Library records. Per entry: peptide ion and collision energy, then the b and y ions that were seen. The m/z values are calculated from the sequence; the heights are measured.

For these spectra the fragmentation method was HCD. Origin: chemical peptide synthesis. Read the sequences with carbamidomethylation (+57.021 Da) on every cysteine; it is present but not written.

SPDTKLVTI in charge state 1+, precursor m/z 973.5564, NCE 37
(185.092 41) b2,
(300.119 100) b3,
(401.167 78) b4,
(529.262 57) b5,
(642.346 91) b6

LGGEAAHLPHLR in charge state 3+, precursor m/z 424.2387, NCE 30
(171.113 15) b2,
(175.119 11) y1,
(228.134 4) b3,
(261.661 4) y4 2+,
(318.659 5) b7 2+,
(386.732 16) y6 2+,
(422.251 8) y7 2+,
(423.727 7) b9 2+,
(425.262 5) y3,
(457.770 12) y8 2+,
(522.315 80) y4,
(550.802 34) y10 2+,
(579.312 100) y11 2+,
(635.399 22) y5,
(636.310 30) b7,
(772.458 18) y6,
(843.495 6) y7

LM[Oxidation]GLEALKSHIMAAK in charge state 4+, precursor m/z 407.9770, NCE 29
(147.113 100) y1,
(218.150 47) y2,
(261.127 17) b2,
(289.187 45) y3,
(318.148 26) b3,
(335.689 6) y6 2+,
(357.211 4) y10 3+,
(379.205 10) y7 2+,
(400.225 4) y11 3+,
(420.228 52) y4,
(431.232 10) b4,
(437.920 4) y12 3+,
(443.252 26) y8 2+,
(456.927 11) y13 3+,
(499.794 18) y9 2+,
(505.939 4) y14 3+,
(533.312 24) y5,
(535.313 41) y10 2+,
(548.795 25) b10 2+,
(560.275 4) b5,
(599.834 40) y11 2+,
(656.376 4) y12 2+,
(670.370 18) y6,
(684.887 13) y13 2+,
(757.403 36) y7,
(758.405 19) y14 2+,
(885.497 11) y8

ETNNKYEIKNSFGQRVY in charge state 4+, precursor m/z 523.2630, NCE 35
(182.081 25) y1,
(231.098 1) b2,
(281.150 2) y2,
(283.158 1) y4 2+,
(311.669 2) y5 2+,
(375.674 1) b6 2+,
(385.203 1) y6 2+,
(437.251 15) y3,
(485.741 1) y8 2+,
(544.623 1) y13 3+,
(549.788 9) y9 2+,
(565.309 25) y4,
(582.637 2) y14 3+,
(603.967 1) b15 3+,
(606.330 9) y10 2+,
(620.651 2) y15 3+,
(622.331 100) y5,
(654.334 3) y16 3+,
(661.323 1) b11 2+,
(670.852 3) y11 2+,
(750.342 1) b6,
(752.383 6) y12 2+,
(769.399 8) y6,
(856.431 8) y7,
(873.452 1) y14 2+,
(970.474 11) y8,
(992.468 1) b8,
(1098.569 2) y9

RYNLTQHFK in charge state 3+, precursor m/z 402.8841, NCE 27
(147.113 7) y1,
(216.124 3) y3 2+,
(217.611 3) b3 2+,
(274.153 1) b4 2+,
(280.153 2) y4 2+,
(294.181 16) y2,
(320.172 13) b2,
(324.677 6) b5 2+,
(330.677 7) y5 2+,
(387.219 3) y6 2+,
(431.240 20) y3,
(434.215 100) b3,
(457.236 5) b7 2+,
(530.770 4) b8 2+,
(547.299 39) b4,
(559.299 18) y4,
(648.346 6) b5,
(660.346 30) y5,
(773.430 2) y6,
(776.405 10) b6,
(913.464 1) b7

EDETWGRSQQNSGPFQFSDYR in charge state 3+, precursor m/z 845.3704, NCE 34
(175.119 14) y1,
(245.077 14) b2,
(338.182 100) y2,
(374.119 5) b3,
(453.209 4) y3,
(475.167 2) b4,
(530.248 5) y8 2+,
(540.241 13) y4,
(687.310 30) y5,
(723.326 2) y12 2+,
(815.368 21) y6,
(874.369 4) b7,
(908.922 2) y15 2+,
(937.432 16) y16 2+,
(961.401 2) b8,
(962.437 14) y7,
(1030.472 16) y17 2+,
(1059.489 27) y8,
(1080.996 8) y18 2+,
(1089.460 6) b9,
(1116.511 20) y9,
(1145.517 3) y19 2+,
(1203.543 14) y10,
(1217.518 3) b10,
(1317.586 7) y11,
(1331.561 3) b11,
(1418.593 2) b12,
(1445.644 2) y12,
(1475.615 4) b13

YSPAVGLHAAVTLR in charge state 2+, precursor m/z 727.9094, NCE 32
(175.119 6) y1,
(251.103 5) b2,
(288.203 1) y2,
(348.155 2) b3,
(384.230 7) y7 2+,
(389.251 5) y3,
(419.193 8) b4,
(440.772 2) y8 2+,
(469.283 9) y9 2+,
(488.319 4) y4,
(518.261 3) b5,
(518.817 18) y10 2+,
(554.335 7) y11 2+,
(559.356 11) y5,
(602.862 100) y12 2+,
(630.393 23) y6,
(646.378 16) y13 2+,
(688.366 1) b7,
(767.452 40) y7,
(825.425 2) b8,
(880.536 10) y8,
(896.462 1) b9,
(937.558 59) y9,
(967.500 1) b10,
(1036.626 17) y10,
(1066.568 1) b11,
(1107.663 10) y11,
(1204.716 13) y12,
(1291.748 1) y13

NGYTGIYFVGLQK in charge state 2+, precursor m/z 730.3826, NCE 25
(147.113 5) y1,
(172.072 21) b2,
(275.171 6) y2,
(335.135 60) b3,
(388.255 4) y3,
(427.742 1) y7 2+,
(436.183 17) b4,
(445.277 28) y4,
(493.204 5) b5,
(544.345 15) y5,
(563.319 3) y10 2+,
(606.288 7) b6,
(644.850 4) y11 2+,
(691.414 26) y6,
(769.352 1) b7,
(854.477 76) y7,
(916.420 1) b8,
(967.561 15) y8,
(1015.488 2) b9,
(1024.583 65) y9,
(1125.630 100) y10,
(1288.694 7) y11,
(1345.715 1) y12